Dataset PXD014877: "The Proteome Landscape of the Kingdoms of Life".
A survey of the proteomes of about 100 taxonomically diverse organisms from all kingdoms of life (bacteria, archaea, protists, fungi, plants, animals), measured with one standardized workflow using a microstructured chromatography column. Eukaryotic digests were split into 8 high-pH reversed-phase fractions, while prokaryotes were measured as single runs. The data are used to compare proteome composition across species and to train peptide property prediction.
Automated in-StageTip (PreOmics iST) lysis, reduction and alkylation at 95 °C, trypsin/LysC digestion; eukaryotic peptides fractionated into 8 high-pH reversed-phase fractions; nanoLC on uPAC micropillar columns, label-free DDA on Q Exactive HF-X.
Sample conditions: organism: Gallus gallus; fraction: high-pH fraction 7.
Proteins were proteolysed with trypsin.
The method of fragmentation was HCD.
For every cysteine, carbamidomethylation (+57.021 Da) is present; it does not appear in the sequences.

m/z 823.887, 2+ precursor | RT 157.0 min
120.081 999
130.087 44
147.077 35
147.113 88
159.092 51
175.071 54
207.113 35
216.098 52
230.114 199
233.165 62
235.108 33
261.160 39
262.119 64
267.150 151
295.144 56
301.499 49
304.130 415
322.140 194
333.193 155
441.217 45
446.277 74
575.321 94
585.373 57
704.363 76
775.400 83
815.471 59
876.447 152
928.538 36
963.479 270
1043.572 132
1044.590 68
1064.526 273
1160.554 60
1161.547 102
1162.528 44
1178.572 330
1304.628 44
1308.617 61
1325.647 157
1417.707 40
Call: SSFFNTSTAEELWK
Chance of being right: 0.99
Modifications: none
Cleavages seen: 12 of 13
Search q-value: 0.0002
Protein: Small ribosomal subunit protein uS5m (MRPS5, A0A8V0YYB2)
Residues: 64-77
Protein's organism: Gallus gallus
Measured neutral mass: 1645.759 Da
Peptide ends: one end was not made by the enzyme
Residues whose order the peaks leave open: none
Fragment annotation: 147.113 -> y1 | 333.193 -> y2 | 446.277 -> y3 | 575.321 -> y4 | 704.363 -> y5 | 775.400 -> y6 | 876.447 -> y7 | 963.479 -> y8 | 1064.526 -> y9 | 1178.572 -> y10 | 1325.647 -> y11 | 175.071 -> b2 | 322.140 -> b3 | 130.087 -> y1-NH3 | 1160.554 -> y10-H2O | 1161.547 -> y10-NH3 | 1308.617 -> y11-NH3 | 304.130 -> b3-H2O | 147.077 -> a2 | 207.113 -> internal SF-CO | 216.098 -> internal NT | 235.108 -> internal SF | 262.119 -> internal FN | 267.150 -> internal FF-CO | 295.144 -> internal FF | 120.081 -> immonium F | 159.092 -> immonium W